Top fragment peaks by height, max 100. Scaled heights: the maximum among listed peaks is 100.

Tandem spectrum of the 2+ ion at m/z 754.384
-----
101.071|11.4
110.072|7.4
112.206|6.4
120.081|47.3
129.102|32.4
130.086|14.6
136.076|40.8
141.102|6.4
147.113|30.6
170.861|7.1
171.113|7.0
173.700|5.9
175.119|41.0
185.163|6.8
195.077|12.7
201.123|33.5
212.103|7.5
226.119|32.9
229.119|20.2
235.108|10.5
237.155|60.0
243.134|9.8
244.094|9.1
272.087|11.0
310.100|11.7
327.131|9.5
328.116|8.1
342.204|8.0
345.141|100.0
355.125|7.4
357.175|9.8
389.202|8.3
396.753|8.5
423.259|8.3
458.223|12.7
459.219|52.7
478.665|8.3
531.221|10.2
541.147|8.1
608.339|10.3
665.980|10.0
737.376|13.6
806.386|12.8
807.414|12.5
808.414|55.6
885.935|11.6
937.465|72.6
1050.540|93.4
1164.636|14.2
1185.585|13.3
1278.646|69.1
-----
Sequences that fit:
1. TQDLLEAENAYLK 99%
Calculated monoisotopic mass: 1506.7566 Da
Share of listed intensity explained: 61%
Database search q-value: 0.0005
Stretches of unproven order: T1-Q2, N9-A10, Y11-L12
Ion assignments:
imm. Q 101.07
y1-H2O 129.10
y1-NH3 130.09
imm. Y 136.08
y1 147.11
internal-DL-CO 201.12
b2-H2O 212.10
internal-DL 229.12
internal-AY 235.11
internal-LE 243.13
internal-QD 244.09
b3-H2O 327.13
b3-NH3 328.12
internal-DLL 342.20
b3 345.14
internal-QDL 357.18
y3 423.26
b4 458.22
y5 608.34
y6 737.38
y7 808.41
y8 937.47
y9 1050.54
y11 1278.65

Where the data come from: The origin of the sample is Drosophila melanogaster. Experimental condition: strain: w1118; material: sperm from seminal vesicles; time: 7 days old; medium: cornmeal medium. Digestion: trypsin. Measurements were performed with Q Exactive as the instrument.